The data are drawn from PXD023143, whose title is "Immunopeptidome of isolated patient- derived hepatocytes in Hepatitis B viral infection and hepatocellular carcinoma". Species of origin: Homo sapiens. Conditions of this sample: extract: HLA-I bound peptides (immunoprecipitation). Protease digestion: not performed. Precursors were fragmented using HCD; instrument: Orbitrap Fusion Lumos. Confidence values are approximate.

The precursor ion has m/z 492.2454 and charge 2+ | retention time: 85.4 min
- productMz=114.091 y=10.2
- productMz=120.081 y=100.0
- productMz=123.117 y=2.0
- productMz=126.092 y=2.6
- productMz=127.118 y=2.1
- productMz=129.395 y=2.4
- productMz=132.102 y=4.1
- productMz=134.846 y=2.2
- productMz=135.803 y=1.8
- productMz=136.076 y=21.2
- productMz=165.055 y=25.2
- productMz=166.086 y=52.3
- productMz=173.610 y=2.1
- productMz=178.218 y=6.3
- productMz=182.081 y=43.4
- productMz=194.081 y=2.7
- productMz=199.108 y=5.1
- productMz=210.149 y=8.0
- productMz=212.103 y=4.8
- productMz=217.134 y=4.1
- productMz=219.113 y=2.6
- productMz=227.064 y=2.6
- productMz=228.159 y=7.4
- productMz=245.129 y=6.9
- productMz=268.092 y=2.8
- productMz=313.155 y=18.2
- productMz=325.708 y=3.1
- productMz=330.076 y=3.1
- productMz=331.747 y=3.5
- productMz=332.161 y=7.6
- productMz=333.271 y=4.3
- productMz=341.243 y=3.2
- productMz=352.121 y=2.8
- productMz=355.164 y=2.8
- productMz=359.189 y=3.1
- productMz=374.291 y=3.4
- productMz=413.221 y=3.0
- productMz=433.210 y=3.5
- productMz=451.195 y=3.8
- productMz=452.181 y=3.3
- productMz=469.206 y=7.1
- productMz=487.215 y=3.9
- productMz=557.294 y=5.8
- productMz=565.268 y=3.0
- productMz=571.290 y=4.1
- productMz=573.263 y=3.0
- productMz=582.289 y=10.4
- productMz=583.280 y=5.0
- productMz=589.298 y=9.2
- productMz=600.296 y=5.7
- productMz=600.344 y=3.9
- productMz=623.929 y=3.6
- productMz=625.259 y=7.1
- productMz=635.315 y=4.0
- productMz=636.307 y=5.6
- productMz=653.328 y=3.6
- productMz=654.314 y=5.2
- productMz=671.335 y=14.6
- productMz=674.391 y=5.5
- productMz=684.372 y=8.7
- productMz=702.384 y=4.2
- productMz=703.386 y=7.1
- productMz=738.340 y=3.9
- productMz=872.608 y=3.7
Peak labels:
y1	166.086
b2	212.103
b5	487.215
b6	600.296
b7	671.335
b5-H2O	469.206
b6-H2O	582.289
b7-H2O	653.328
b7-NH3	654.314
internal PT	199.108
internal AF	219.113
internal SSLA	359.189
internal PTSSLA	557.294
Imm-F	120.081
Candidate: NPTSSLAFF
ID confidence: 99%
Formula: C46H66N10O14; Error: +0.3 ppm; Bonds covered: 5 of 8; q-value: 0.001; Observed mass: 982.476 Da